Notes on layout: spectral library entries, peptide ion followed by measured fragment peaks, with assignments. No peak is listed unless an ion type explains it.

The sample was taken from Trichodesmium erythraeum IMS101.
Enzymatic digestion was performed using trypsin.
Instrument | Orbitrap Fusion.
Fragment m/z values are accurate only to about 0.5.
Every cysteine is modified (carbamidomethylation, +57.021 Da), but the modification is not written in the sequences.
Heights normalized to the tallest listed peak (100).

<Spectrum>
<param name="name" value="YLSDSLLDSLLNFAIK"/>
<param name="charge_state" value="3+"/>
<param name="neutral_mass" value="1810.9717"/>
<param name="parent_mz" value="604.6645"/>
<x>136.06 146.99 249.10 260.16 277.21 331.19 478.34 548.26 566.19 592.32 593.22 661.25 679.26 705.46 706.40 818.46 905.52 906.51 907.37 1020.57</x>
<rel>50 21 29 18 29 29 26 37 19 55 22 33 21 100 31 33 43 14 23 58</rel>
<label>"imm Y" "y1" "a2" "y2" "b2" "y3" "y4" "b5-H2O" "b5" "y5" "y5 isotope" "b6-H2O" "b6" "y6" "y6 isotope" "y7" "y8" "y8 isotope" "b8" "y9"</label>
</Spectrum>
Match probability: 99%